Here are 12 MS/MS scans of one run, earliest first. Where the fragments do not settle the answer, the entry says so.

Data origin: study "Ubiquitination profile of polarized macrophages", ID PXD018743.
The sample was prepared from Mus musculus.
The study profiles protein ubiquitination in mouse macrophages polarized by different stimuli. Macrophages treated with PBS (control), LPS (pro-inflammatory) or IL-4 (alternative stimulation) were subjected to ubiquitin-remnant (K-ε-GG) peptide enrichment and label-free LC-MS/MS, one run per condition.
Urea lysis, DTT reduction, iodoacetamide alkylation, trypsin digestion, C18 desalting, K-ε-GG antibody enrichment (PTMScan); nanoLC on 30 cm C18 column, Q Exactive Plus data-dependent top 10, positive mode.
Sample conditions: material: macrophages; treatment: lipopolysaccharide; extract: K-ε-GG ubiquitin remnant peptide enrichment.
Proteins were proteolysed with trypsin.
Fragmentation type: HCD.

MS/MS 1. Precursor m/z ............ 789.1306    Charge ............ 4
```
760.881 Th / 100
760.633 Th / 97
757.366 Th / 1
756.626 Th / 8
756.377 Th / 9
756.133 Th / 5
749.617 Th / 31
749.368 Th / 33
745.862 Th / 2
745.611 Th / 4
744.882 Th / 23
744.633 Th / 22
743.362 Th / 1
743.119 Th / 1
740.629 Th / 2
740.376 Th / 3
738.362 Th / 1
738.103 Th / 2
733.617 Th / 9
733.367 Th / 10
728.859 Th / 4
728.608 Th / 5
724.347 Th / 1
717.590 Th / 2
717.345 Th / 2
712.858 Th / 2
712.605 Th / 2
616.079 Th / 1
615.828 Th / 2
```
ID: no reliable match

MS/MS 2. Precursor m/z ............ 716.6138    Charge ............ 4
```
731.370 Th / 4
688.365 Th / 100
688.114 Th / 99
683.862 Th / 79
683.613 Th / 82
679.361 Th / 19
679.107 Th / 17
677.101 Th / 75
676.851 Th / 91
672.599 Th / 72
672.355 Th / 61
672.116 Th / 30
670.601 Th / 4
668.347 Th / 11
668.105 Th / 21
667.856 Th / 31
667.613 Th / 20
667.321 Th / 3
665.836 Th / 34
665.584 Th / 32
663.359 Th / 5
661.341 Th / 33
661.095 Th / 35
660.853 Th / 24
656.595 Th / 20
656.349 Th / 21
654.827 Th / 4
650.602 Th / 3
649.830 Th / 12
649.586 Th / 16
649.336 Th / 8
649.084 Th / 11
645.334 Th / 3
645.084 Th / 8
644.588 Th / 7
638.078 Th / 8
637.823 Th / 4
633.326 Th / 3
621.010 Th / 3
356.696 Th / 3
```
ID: none found

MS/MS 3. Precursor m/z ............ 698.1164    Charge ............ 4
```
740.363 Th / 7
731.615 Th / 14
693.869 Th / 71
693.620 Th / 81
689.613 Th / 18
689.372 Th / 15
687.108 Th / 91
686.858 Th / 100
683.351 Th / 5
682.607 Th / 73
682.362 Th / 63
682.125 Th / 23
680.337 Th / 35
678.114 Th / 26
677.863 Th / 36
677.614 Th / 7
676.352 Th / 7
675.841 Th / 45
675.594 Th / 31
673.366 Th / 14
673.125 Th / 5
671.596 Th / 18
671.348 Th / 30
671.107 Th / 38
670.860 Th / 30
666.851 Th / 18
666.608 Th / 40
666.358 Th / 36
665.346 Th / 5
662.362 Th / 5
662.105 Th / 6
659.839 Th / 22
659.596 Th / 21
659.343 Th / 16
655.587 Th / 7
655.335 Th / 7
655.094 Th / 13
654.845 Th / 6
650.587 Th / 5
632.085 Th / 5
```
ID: no peptide assigned

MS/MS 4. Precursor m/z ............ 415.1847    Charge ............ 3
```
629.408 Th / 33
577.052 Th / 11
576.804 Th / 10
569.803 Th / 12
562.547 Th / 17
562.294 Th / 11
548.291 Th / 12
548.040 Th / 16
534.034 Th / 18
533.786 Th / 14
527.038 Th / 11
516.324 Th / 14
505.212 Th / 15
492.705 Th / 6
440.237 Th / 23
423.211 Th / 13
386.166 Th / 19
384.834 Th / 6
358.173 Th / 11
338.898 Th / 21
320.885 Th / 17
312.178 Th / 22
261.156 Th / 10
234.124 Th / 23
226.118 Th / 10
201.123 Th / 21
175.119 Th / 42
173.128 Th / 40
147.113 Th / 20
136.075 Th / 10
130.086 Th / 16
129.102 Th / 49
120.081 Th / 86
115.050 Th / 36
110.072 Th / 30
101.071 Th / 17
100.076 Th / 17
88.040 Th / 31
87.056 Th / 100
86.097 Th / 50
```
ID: no confident match

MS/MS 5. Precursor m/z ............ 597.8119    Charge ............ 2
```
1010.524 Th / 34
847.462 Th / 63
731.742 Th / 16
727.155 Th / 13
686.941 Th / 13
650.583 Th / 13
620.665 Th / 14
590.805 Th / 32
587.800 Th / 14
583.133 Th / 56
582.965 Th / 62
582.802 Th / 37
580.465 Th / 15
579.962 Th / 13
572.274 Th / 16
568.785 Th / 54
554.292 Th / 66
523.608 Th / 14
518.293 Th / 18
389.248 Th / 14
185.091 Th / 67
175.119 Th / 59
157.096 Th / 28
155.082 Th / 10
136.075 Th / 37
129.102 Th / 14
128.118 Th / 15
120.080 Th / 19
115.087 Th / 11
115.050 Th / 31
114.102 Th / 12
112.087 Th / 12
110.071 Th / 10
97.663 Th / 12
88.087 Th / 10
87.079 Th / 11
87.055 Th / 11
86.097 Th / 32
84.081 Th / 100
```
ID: unidentified

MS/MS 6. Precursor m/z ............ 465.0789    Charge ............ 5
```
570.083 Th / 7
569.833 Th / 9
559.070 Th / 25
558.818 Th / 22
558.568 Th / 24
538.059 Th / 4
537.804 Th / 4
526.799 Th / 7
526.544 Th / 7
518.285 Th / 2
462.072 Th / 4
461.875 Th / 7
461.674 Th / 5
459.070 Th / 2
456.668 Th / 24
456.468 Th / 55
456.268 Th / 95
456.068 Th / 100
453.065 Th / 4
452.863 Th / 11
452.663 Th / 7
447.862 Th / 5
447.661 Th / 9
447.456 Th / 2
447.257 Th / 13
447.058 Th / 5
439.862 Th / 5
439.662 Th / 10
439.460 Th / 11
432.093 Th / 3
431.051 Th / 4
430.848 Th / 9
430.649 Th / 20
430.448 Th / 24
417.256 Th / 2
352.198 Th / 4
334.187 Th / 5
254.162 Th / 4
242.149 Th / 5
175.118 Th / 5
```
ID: no peptide assigned

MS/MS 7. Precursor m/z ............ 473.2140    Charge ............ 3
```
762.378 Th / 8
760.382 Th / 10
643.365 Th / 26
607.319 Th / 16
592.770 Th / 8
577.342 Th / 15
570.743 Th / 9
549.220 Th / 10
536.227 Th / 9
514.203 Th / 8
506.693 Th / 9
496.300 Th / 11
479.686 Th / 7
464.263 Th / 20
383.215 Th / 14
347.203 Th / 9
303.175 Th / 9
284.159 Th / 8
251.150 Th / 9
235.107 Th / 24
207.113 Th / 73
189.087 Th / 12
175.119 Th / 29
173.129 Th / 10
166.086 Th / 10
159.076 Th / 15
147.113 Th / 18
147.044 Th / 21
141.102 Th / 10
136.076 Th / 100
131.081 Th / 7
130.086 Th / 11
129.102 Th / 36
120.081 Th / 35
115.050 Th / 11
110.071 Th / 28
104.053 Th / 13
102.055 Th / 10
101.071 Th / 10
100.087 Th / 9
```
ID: unknown

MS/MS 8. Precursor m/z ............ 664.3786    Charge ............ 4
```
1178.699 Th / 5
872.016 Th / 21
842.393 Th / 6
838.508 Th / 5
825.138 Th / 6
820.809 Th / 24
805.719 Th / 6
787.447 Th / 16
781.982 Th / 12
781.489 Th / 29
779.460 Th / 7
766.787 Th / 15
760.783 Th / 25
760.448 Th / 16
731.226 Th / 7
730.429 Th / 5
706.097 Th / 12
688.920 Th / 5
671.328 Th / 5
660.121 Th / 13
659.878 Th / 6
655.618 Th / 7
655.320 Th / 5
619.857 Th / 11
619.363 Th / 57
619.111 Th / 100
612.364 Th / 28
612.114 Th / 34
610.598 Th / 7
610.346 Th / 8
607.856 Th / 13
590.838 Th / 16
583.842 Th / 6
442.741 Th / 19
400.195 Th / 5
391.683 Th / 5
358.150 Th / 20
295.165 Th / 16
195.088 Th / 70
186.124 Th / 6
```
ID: none found

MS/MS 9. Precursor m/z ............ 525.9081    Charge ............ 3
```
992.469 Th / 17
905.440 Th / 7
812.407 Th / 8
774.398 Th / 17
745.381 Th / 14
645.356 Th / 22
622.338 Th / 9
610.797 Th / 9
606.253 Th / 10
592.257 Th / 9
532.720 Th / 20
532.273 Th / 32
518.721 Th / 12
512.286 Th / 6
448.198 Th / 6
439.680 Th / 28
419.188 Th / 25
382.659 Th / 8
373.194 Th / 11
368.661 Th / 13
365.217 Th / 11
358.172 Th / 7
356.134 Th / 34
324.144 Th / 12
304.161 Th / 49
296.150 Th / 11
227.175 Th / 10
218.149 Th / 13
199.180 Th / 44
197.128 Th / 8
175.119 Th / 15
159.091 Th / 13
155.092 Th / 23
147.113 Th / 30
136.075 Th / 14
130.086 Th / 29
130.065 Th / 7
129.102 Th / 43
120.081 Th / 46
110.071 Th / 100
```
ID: unassigned

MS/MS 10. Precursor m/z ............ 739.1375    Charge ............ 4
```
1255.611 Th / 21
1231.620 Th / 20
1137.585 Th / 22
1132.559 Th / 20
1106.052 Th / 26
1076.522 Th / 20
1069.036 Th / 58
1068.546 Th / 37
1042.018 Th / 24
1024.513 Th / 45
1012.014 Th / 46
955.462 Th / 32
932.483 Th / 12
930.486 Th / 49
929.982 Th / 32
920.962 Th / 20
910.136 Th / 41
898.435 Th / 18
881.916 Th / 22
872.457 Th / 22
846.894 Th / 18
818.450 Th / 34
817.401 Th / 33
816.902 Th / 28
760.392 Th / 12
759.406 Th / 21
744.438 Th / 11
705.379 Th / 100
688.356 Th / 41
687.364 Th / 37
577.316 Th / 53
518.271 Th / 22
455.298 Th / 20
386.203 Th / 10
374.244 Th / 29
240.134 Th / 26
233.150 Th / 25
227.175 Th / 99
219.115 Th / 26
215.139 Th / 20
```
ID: unassigned

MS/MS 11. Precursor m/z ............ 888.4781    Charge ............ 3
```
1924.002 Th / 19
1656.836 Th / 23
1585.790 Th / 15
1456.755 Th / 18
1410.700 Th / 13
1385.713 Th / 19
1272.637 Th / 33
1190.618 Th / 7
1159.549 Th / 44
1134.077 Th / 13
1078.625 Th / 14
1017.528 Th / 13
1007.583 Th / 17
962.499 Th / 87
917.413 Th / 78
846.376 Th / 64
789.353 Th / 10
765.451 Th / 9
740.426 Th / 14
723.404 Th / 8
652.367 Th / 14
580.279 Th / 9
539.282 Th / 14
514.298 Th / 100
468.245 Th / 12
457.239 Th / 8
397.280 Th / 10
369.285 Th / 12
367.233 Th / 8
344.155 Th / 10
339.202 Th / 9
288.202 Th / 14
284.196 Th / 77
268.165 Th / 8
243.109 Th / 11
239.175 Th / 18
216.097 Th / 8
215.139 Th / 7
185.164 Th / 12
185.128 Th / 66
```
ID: unassigned

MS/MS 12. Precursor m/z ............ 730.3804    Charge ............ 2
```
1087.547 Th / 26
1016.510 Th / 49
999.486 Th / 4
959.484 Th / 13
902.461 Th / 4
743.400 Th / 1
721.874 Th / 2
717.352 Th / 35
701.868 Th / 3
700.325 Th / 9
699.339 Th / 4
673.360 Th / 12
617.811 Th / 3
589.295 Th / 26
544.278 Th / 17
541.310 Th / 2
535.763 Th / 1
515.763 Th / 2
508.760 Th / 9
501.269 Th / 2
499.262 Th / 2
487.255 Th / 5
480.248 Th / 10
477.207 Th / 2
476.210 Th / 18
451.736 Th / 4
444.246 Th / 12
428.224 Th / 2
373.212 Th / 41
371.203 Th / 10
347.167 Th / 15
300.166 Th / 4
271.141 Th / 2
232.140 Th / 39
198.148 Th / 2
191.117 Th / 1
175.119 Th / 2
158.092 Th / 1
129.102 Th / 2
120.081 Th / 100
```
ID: no reliable match